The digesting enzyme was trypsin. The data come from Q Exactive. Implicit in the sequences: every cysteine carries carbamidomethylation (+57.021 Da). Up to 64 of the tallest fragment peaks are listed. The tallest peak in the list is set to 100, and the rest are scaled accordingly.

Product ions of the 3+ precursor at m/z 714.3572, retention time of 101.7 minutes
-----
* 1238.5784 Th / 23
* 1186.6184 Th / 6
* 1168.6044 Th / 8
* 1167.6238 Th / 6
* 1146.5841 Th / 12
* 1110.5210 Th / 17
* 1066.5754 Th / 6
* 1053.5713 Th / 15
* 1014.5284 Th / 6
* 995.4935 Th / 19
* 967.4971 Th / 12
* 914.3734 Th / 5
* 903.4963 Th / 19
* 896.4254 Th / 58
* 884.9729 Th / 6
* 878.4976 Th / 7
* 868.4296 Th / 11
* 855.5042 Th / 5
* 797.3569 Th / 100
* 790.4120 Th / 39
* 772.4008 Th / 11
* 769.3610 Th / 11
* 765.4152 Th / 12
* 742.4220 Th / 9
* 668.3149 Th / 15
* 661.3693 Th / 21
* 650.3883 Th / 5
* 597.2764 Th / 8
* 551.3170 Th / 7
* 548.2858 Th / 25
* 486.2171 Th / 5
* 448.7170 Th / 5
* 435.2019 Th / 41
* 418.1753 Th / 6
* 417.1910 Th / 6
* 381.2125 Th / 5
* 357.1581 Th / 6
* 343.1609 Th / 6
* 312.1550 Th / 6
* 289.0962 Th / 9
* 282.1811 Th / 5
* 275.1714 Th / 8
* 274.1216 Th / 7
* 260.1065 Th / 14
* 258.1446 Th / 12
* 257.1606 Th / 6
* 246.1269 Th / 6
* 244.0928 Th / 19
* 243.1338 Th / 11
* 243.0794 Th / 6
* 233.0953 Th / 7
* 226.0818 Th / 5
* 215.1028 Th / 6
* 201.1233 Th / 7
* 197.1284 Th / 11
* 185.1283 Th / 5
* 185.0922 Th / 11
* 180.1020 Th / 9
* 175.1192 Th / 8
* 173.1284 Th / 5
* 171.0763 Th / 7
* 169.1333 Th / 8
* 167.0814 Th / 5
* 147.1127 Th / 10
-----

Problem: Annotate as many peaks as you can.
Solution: 147.11 (y1), 215.10 (internal VD), 243.13 (internal IE), 244.09 (internal DQ), 246.13 (internal LC-CO), 257.16 (y2-H2O), 258.14 (y2-NH3), 274.12 (internal LC), 275.17 (y2), 289.10 (internal CQ), 343.16 (internal VDQ), 417.19 (y3-H2O), 418.18 (y3-NH3), 435.20 (y3), 448.72 (b8^2), 486.22 (internal DQIE), 548.29 (y4), 597.28 (b5), 661.37 (y5), 668.31 (b6), 769.36 (a7), 772.40 (y6-H2O), 790.41 (y6), 797.36 (b7), 868.43 (a8), 896.43 (b8), 903.50 (y7), 967.50 (a9), 995.49 (b9), 1014.53 (y8-NH3), 1110.52 (b10), 1146.58 (y9), 1238.58 (b11)

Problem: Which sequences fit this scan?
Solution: RYYGGAEVVDQIELLCQK (90%)

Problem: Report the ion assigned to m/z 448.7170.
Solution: mz=448.7170; ion=b8^2; description=the first 8 residues (RYYGGAEV), charge 2+

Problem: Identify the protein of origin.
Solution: Serine hydroxymethyltransferase (SHMT2, E6ZF77), residues 114 to 131.